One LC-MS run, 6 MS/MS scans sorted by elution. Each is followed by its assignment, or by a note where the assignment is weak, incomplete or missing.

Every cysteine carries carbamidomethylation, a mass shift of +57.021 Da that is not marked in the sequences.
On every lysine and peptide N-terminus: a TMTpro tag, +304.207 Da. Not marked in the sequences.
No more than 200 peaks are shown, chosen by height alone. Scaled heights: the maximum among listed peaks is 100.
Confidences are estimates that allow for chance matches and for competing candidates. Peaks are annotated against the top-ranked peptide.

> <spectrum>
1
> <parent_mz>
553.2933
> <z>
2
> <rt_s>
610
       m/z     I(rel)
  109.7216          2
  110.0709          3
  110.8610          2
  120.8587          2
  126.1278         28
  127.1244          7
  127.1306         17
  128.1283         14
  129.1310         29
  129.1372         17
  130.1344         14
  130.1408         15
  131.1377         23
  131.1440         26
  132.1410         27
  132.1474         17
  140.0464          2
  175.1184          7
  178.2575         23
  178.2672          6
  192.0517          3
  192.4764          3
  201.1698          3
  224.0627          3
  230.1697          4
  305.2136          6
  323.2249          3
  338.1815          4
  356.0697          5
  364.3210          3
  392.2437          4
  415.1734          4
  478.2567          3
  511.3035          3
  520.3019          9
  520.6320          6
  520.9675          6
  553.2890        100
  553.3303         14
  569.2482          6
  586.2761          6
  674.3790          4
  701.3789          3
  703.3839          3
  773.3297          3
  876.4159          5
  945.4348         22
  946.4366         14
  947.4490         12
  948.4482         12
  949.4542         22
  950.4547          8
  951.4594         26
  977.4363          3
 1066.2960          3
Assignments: 175.1184 y1; 586.2761 y5; 392.2437 b1; 520.3019 b2; 674.3790 b4; 415.1734 y3-NH3; 569.2482 y5-NH3; 553.2890 parent^2+; 305.2136 cleaved tag; 126.1278 reporter; 127.1244 reporter; 127.1306 reporter; 128.1283 reporter; 129.1310 reporter; 129.1372 reporter; 130.1344 reporter; 130.1408 reporter; 131.1377 reporter; 131.1440 reporter; 132.1410 reporter; 132.1474 reporter
Plausible peptides:
  SQPGPCR | favoured

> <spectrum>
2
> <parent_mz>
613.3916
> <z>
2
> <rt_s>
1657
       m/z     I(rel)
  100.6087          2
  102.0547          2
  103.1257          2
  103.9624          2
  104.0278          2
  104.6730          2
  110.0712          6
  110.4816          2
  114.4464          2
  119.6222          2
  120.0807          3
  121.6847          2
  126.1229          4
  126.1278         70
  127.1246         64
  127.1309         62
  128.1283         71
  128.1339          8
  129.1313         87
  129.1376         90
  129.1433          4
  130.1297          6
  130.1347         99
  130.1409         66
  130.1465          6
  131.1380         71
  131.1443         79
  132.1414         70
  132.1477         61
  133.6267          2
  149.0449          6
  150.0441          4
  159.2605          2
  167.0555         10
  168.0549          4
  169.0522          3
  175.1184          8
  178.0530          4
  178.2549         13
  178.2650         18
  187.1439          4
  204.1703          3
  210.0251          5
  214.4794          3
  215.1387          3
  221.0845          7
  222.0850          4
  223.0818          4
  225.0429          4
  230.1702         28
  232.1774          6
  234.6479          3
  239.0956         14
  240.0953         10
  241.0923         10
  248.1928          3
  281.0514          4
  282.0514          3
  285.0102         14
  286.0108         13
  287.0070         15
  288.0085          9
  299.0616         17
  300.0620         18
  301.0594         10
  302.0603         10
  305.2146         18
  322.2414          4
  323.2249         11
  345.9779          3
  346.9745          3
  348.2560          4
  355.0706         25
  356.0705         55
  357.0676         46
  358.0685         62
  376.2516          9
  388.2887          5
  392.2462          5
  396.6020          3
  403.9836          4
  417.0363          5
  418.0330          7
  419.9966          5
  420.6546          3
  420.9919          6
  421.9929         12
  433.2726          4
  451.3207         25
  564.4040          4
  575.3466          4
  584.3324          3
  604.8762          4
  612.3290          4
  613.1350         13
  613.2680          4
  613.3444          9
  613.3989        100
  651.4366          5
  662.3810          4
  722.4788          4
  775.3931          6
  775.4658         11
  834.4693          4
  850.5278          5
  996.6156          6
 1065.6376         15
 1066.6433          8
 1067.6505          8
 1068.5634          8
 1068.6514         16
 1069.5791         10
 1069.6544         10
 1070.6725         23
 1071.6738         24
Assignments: nothing assigned
Plausible peptides: none found

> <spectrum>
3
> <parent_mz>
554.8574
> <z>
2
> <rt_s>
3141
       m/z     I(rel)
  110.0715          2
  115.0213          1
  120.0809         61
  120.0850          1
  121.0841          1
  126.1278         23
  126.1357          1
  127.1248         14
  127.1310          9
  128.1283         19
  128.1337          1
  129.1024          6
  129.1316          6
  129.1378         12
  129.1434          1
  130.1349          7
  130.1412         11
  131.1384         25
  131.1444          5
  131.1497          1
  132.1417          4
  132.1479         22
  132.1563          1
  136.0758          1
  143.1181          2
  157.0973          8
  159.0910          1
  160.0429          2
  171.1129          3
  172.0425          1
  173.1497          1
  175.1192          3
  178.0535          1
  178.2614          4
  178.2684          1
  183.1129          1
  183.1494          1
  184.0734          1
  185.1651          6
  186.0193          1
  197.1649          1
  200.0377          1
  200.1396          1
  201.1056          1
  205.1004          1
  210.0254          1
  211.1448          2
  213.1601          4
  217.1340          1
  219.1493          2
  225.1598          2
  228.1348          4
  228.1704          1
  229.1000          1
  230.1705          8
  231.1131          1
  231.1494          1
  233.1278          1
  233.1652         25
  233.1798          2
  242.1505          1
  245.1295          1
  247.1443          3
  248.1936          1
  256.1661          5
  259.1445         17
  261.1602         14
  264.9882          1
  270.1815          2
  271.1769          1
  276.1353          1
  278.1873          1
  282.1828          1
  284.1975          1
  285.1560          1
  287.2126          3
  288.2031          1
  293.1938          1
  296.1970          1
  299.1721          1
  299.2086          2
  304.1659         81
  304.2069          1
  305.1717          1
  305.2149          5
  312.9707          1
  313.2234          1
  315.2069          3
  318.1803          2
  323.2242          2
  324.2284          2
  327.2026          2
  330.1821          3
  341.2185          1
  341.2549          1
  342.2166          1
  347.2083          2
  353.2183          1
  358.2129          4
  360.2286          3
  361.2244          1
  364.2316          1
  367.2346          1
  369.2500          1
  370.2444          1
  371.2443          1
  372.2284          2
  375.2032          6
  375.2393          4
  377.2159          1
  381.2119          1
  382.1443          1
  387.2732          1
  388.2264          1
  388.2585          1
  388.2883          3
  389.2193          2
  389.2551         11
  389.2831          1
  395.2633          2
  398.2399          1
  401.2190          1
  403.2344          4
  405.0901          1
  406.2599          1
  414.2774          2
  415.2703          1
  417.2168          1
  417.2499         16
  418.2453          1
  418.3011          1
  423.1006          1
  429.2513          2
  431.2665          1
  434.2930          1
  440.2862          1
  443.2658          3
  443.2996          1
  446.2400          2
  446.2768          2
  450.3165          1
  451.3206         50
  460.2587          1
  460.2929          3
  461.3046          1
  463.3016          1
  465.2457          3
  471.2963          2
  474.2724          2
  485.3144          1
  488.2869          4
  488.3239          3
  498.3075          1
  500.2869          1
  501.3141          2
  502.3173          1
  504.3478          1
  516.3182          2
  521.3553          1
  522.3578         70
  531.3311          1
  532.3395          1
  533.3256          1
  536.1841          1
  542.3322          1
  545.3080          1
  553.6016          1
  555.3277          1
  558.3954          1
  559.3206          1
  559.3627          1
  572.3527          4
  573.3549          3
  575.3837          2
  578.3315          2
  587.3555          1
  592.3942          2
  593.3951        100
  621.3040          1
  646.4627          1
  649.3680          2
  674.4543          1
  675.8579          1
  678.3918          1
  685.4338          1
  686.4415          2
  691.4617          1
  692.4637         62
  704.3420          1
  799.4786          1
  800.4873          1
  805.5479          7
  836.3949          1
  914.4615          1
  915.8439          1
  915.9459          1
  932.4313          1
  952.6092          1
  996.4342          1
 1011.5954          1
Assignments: nothing assigned
Plausible peptides: unknown

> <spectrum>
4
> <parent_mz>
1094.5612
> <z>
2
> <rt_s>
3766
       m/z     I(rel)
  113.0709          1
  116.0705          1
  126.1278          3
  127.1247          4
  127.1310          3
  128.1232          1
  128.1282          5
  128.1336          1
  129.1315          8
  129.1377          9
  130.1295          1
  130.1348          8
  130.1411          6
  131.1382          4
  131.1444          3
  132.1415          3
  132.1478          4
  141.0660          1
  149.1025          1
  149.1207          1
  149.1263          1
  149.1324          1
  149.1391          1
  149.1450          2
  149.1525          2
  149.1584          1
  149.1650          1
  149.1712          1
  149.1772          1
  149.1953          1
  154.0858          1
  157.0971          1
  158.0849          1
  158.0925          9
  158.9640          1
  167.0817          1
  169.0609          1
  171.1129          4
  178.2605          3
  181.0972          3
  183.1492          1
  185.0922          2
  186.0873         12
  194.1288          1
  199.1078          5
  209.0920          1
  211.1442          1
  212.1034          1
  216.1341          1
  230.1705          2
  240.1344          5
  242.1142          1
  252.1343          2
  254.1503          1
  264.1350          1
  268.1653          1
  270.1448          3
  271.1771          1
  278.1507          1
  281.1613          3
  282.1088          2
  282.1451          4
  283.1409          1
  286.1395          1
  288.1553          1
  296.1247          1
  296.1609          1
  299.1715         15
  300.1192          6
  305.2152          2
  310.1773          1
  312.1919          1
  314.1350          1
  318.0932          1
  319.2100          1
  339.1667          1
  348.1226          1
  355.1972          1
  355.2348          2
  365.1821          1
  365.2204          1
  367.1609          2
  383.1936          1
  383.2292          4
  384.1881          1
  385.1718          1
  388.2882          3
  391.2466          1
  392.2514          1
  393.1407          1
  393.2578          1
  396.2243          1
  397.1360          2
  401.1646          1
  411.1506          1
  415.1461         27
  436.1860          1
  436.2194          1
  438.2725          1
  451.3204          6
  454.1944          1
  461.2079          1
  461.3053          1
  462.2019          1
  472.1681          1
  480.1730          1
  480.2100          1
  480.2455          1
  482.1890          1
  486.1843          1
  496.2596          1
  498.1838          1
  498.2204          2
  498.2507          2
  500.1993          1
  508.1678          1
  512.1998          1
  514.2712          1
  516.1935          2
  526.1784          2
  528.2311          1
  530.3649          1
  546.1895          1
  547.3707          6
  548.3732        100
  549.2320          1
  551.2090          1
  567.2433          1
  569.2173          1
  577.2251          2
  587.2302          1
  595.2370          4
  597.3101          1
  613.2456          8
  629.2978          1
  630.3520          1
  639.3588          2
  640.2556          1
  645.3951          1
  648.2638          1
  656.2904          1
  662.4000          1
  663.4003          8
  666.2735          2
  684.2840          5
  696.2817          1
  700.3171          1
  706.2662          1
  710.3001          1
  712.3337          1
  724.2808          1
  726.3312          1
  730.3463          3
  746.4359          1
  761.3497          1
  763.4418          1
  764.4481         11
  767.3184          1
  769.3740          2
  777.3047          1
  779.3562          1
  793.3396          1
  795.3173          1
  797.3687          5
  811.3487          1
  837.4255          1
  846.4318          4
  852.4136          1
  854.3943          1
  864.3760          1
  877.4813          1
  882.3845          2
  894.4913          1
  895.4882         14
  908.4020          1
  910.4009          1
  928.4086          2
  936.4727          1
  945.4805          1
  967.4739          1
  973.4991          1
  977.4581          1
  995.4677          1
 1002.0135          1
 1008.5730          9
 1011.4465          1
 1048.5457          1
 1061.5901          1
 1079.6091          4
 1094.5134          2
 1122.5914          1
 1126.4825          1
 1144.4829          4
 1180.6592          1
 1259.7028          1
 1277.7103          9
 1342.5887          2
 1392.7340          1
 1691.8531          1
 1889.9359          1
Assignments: nothing assigned
Plausible peptides: not identified

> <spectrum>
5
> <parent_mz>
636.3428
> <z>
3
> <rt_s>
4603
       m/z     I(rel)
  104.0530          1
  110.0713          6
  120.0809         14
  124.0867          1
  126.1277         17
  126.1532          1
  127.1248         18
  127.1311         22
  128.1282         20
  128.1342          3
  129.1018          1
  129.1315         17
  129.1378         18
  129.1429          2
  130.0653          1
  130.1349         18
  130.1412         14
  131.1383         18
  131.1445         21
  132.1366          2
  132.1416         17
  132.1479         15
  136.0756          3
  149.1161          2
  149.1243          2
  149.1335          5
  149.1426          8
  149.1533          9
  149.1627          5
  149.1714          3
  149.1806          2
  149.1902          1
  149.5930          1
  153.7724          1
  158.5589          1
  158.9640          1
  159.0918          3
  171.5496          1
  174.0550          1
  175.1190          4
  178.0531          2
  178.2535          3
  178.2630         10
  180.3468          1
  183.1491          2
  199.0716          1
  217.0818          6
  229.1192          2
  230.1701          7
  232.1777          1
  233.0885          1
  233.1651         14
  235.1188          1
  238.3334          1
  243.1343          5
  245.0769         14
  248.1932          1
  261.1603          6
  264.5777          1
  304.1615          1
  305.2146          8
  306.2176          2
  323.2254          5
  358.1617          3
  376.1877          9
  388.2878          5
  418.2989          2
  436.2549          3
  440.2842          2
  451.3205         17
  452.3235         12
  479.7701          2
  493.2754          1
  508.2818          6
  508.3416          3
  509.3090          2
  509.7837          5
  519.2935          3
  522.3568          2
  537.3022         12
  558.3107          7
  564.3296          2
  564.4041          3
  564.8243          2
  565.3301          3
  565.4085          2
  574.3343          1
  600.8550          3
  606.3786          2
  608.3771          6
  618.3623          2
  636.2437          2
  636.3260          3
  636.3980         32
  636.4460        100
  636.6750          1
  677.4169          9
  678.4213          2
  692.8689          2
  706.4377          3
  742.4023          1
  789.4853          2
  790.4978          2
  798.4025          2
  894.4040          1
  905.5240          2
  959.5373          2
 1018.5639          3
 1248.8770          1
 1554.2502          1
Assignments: nothing assigned
Plausible peptides: none found

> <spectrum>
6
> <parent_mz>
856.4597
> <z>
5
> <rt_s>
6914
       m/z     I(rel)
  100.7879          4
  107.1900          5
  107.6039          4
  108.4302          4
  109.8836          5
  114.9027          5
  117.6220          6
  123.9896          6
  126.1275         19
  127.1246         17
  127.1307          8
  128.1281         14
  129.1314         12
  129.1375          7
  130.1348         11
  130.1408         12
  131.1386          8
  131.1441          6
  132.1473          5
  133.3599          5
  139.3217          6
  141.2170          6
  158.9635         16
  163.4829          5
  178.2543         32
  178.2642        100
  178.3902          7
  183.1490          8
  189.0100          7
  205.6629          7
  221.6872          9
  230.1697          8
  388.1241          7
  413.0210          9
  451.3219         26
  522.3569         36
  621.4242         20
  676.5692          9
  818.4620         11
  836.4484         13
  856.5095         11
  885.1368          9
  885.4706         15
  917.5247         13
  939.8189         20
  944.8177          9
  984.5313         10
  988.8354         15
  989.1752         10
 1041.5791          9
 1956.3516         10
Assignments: nothing assigned
Plausible peptides: unidentified

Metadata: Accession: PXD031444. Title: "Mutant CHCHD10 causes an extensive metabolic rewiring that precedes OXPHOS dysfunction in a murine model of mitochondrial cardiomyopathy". The biological material was derived from Mus musculus. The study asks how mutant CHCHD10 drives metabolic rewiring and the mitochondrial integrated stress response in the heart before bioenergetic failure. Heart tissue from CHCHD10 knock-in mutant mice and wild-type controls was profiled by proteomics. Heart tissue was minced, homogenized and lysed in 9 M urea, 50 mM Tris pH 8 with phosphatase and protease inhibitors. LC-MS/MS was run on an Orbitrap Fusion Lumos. Sample conditions: material: heart. For digestion, trypsin was used. Instrument: Orbitrap Fusion Lumos (fragmentation by HCD).